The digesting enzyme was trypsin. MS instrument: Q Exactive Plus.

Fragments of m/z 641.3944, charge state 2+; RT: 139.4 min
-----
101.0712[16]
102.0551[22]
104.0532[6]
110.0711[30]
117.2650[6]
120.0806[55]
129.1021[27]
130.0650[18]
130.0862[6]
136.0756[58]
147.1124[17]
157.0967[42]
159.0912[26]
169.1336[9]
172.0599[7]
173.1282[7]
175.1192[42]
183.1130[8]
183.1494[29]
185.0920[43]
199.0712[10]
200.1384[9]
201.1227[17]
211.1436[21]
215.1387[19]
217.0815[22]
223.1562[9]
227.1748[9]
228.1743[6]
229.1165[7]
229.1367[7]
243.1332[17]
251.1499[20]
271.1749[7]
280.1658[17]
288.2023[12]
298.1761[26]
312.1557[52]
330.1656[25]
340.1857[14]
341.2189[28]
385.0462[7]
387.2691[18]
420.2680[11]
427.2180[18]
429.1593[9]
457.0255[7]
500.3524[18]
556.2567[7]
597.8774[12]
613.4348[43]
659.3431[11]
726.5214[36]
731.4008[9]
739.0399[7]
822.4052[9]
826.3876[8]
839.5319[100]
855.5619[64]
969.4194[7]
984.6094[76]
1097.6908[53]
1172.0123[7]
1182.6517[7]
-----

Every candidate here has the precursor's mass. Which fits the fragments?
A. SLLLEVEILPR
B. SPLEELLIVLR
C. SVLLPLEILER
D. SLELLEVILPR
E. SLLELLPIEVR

B
Matched b and y ions stand at 3 for A, 14 for B, 2 for C, 6 for D and 5 for E.

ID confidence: 0.99
Peak identities:
mz,ion
102.0551,immonium E
157.0967,a2
175.1192,y1
185.0920,b2
271.1749,y2-NH3
280.1658,b3-H2O
288.2023,y2
298.1761,b3
340.1857,PLE internal
387.2691,y3
427.2180,b4
500.3524,y4
556.2567,b5
597.8774,y10²⁺
613.4348,y5
726.5214,y6
855.5619,y7
984.6094,y8
1097.6908,y9